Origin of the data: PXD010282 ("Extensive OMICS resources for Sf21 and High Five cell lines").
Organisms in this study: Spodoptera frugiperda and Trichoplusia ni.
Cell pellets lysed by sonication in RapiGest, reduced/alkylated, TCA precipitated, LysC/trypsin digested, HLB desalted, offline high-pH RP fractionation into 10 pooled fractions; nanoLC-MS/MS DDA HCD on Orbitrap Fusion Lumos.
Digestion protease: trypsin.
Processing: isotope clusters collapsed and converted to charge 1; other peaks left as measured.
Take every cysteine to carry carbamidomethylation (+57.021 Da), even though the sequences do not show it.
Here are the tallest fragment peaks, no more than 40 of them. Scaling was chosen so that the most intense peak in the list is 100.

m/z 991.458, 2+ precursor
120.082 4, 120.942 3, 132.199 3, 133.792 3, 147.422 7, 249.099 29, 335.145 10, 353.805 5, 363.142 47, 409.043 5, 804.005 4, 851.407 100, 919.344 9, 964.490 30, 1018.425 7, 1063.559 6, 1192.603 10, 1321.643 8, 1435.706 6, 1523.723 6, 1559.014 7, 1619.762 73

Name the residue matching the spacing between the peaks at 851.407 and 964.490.
Gap: 113.083 | Match: leucine or isoleucine (L/I) | Residue mass: 113.084

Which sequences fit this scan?
(pyro)-QHNPSNEEVIPWETYR 0.99

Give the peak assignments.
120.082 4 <n/a>, 120.942 3 <n/a>, 132.199 3 <n/a>, 133.792 3 <n/a>, 147.422 7 <n/a>, 249.099 29 <b2>, 335.145 10 <a3>, 353.805 5 <n/a>, 363.142 47 <b3>, 409.043 5 <n/a>, 804.005 4 <n/a>, 851.407 100 <y6>, 919.344 9 <n/a>, 964.490 30 <y7>, 1018.425 7 <b9>, 1063.559 6 <y8>, 1192.603 10 <y9>, 1321.643 8 <y10>, 1435.706 6 <n/a>, 1523.723 6 <n/a>, 1559.014 7 <n/a>, 1619.762 73 <y13>

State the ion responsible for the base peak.
m/z 851.407 represents y6, namely the last 6 residues (PWETYR), charge 1+.